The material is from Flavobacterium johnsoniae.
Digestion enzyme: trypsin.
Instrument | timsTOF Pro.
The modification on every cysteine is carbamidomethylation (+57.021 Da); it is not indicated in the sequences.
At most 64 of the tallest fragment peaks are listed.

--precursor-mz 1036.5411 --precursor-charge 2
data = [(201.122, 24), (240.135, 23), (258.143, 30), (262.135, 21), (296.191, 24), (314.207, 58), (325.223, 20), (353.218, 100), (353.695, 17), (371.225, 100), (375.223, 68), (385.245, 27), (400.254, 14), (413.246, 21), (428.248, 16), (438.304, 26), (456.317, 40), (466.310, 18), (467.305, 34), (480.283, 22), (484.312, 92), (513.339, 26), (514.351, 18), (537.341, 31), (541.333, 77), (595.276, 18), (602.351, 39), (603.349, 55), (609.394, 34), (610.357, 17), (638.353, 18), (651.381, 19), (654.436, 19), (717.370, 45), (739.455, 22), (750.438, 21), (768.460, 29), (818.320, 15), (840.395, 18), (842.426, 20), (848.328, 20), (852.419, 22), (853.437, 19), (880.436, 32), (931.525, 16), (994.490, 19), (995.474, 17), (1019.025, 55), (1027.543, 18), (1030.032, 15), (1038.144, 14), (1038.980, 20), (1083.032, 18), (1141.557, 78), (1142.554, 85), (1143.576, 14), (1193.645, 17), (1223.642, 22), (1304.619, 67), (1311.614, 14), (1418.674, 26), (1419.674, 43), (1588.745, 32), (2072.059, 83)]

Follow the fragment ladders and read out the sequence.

With m/z 1036.5411 and charge 2+, the precursor has a neutral mass of 2071.068 Da.

y-ion series, C-terminus onward, starting at 19.018 (water plus a proton):
y2 262.135: +243.117 = maybe D + K, or G + W, or R + S; order not shown
y3 375.223: +113.088 = L/I
y5 602.351: +227.128 = maybe A + R, or L/I + N, or Q + V; order not shown
y6 717.370: +115.019 = D
y7 880.436: +163.066 = Y
y8 994.490: +114.054 = N
y9 1141.557: +147.067 = F
y10 1304.619: +163.062 = Y
y11 1418.674: +114.055 = N
The whole peptide (MH+) lies 653.40 above the last y ion, matching an open gap

b ions read from the N-terminal end; the starting point is a proton (1.007):
b ion 258.143: +257.136 = maybe A + W, or E + K, or R + T; order not shown
b ion 371.225: +113.082 = L/I
b ion 484.312: +113.087 = L/I
b ion 541.333: +57.021 = G
b ion 768.460: +227.127 = maybe A + R, or L/I + N, or Q + V; order not shown
b ion 931.525: +163.065 = Y

Given the precursor mass, the b ion at 541.333 and the y ion at 1418.674 break bonds that are 113.08 apart: L/I

These steps get as far as [257.136]LLGLNYFNYD[227.128]L[243.117], leaving the gaps open. Each L may be isoleucine.

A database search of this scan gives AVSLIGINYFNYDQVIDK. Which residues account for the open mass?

257.136: AVS, 257.138 by calculation
227.128: QV, 227.127 by calculation
243.117: DK, 243.122 by calculation
Calculated mass 2071.063 Da; observed 2071.068 Da.

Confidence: 99%
What each peak is: 201.122 (int(SL)), 240.135 (b3-H2O), 258.143 (b3), 262.135 (y2), 314.207 (int(SLI)), 353.218 (b4-H2O), 371.225 (b4), 375.223 (y3), 456.317 (a5), 466.310 (b5-H2O), 484.312 (b5), 513.339 (a6), 541.333 (b6), 602.351 (y5), 717.370 (y6), 750.438 (b8-H2O), 768.460 (b8), 842.426 (y14-H2O++), 880.436 (y7), 931.525 (b9), 994.490 (y8), 1027.543 (parent-H2O++), 1141.557 (y9), 1142.554 (y9 isotope), 1304.619 (y10), 1418.674 (y11), 1419.674 (y11 isotope), 1588.745 (y13), 2072.059 (parent)